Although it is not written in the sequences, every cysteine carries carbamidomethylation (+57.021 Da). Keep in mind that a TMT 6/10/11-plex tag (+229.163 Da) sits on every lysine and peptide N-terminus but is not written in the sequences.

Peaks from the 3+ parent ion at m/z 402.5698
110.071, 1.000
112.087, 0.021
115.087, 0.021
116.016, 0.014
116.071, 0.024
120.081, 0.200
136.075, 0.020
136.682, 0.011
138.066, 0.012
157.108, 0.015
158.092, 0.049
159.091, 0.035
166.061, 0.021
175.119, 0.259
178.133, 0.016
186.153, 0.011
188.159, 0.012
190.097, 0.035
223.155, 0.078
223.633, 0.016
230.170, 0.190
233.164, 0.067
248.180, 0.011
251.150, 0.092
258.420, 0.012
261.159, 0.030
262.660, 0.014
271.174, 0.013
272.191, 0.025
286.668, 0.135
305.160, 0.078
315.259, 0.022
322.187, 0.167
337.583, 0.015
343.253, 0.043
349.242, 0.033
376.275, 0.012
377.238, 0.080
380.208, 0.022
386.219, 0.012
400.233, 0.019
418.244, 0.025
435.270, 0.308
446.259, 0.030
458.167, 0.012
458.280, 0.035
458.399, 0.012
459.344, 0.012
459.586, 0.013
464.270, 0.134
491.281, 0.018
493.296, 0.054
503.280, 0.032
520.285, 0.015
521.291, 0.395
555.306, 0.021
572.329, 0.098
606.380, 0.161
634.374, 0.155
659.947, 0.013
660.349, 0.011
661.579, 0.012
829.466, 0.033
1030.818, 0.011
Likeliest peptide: FSGLHLFR
Probability correct: 99%
Modifications: only the fixed ones
Chemical formula: C55[13C]4H89N14[15N]O12
Theoretical neutral mass: 1204.6920 Da
Error: -3.6 ppm
Cleavages seen: 7 of 7
Peaks accounted for: 110.071: immonium H | 521.291: b3 | 435.270: y3 | 175.119: y1 | 120.081: immonium F | 230.170: whole tag | 322.187: y2 | 606.380: a4 | 634.374: b4 | 286.668: y4++ | 464.270: b2 | 572.329: y4 | 251.150: int. LH | 377.238: b1 | 223.155: int. LH-CO | 305.160: y2-NH3 | 233.164: int. LF-CO | 493.296: a3 | 158.092: y1-NH3 | 349.242: a1 | 829.466: y7 | 503.280: b3-H2O | 261.159: int. LF | 446.259: b2-H2O | 418.244: y3-NH3 | 112.087: immonium R-NH3 | 555.306: y4-NH3 | 157.108: y1-H2O | 386.219: b5++

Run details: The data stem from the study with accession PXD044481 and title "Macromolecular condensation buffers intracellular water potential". The sample was sourced from Mus musculus. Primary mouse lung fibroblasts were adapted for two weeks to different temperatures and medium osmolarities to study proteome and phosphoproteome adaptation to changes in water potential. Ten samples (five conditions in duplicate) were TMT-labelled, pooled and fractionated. The sample: material: primary lung fibroblasts; tmt channels: control, hypoosmotic, hyperosmotic, low temperature, high temperature (duplicates) mixed in one run. Digestion: trypsin. Data were collected with HCD fragmentation on Q Exactive.